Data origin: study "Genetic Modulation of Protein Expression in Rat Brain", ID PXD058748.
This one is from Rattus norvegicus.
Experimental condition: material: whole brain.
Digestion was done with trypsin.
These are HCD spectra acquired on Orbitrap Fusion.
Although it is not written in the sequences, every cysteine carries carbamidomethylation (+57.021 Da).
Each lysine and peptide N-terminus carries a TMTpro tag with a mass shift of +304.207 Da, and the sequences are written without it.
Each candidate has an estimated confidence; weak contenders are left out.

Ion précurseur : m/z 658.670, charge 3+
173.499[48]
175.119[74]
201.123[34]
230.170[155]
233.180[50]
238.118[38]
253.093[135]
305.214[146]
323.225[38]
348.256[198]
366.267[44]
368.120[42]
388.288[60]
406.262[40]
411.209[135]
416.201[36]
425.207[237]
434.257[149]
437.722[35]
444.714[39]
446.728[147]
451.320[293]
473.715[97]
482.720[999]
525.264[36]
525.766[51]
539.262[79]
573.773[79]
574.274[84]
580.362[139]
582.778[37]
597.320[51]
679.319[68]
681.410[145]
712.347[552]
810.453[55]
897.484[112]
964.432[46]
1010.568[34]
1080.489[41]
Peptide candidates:
#1 EYDHDLSETEK (prob. 0.99)
Modified residues: only the fixed ones
Molecular formula: C73[13C]14H134N16[15N]4O31
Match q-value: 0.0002
Protein: Coiled-coil domain containing 85A (Ccdc85a, A0ABK0LS67)
Protein's organism: Rattus norvegicus
Measured neutral mass: 1972.988 Da
Order taken from the database: none
Interpreted peaks: 201.123 = int. LS, 253.093 = int. DH, 305.214 = cleaved tag, 368.120 = int. DHD, 406.262 = a1, 416.201 = b4-H2O++, 425.207 = b4++, 434.257 = b1, 451.320 = y1, 473.715 = b5-H2O++, 482.720 = b5++, 539.262 = b6++, 573.773 = b7-H2O++, 574.274 = b7-H2O++ M+1, 580.362 = y2, 582.778 = b7++, 597.320 = b2, 681.410 = y3, 712.347 = b3, 810.453 = y4, 897.484 = y5, 964.432 = b5, 1010.568 = y6